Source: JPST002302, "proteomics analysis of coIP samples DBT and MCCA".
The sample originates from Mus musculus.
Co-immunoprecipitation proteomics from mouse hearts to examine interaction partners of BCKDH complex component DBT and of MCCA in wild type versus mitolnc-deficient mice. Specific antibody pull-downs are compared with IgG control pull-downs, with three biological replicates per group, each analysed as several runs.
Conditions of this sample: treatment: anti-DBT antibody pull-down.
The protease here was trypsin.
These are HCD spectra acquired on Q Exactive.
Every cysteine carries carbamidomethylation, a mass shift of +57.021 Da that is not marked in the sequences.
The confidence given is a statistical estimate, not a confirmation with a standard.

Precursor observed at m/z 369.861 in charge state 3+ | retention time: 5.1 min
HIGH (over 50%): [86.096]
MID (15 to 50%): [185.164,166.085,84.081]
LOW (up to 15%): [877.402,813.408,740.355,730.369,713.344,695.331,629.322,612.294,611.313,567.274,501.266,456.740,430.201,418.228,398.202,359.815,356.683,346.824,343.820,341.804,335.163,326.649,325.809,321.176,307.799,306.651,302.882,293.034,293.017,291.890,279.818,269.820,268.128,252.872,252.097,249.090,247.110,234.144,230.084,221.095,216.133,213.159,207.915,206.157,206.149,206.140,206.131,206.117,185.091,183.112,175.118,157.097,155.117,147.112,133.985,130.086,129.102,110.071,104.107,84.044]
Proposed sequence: IVM(ox)TQTPSSK [0.99]
Formula: C46H82N12O17S
Explained intensity: 54%
Cleavages seen: 5 of 9
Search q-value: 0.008
Fragment matches:
* 84.04 = imm(Q-17)
* 84.08 = imm(K-17)
* 86.10 = imm(L/I)
* 129.10 = y1-18
* 130.09 = y1-17
* 147.11 = y1
* 157.10 = int(PS-28)
* 185.09 = int(PS)
* 185.16 = a2
* 213.16 = b2
* 216.13 = y2-18
* 221.10 = int(M(ox)T-28)
* 234.14 = y2
* 247.11 = int(VM(ox))
* 249.09 = int(M(ox)T)
* 321.18 = y3
* 418.23 = y4
* 501.27 = y5-18
* 629.32 = y6-18
* 730.37 = y7-18
* 877.40 = y8-18